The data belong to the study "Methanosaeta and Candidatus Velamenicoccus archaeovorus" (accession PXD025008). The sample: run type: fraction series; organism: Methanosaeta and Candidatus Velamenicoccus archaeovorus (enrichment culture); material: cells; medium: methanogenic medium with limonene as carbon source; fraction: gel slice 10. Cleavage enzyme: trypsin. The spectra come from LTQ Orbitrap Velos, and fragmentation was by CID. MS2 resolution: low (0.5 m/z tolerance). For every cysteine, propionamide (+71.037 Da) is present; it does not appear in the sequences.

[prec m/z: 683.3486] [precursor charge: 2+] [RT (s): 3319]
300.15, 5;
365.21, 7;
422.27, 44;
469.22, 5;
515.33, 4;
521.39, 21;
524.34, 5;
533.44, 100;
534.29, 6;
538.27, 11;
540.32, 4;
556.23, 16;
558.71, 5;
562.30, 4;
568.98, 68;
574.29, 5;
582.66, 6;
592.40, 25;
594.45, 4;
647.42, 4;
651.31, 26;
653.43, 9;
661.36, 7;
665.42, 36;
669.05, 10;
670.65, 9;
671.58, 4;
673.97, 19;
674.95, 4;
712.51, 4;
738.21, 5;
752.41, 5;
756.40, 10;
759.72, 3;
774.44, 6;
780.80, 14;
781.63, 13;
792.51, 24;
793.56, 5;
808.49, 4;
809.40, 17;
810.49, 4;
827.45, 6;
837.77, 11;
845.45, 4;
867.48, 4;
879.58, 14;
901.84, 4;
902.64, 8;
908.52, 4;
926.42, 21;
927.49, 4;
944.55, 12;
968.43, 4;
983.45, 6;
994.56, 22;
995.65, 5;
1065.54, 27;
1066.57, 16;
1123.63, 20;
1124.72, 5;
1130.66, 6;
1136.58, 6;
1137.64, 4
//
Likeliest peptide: ELEDSLSAVGFAK
How sure: 99%
Alternatives: nothing close
Chemical formula: C60H96N14O22
Calculated mass: 1364.6824 Da
Precursor mass error: +0.2 ppm
Matched intensity: 38%
Cleavages seen: 8 of 12
Neutral mass: 1364.683 Da
Ions assigned: 365.21: y3, 422.27: y4, 521.39: y5, 592.40: y6, 792.51: y8, 879.58: y9, 994.56: y10, 1123.63: y11, 562.30: y11^2, 574.29: b5, 774.44: b7, 845.45: b8, 944.55: b9, 661.36: y7-18, 469.22: b4-18, 556.23: b5-18, 756.40: b7-18, 827.45: b8-18, 926.42: b9-18, 983.45: b10-18, 1130.66: b11-18, 793.56: y8 13C, 927.49: b9-18 13C, 995.65: y10 13C, 1124.72: y11 13C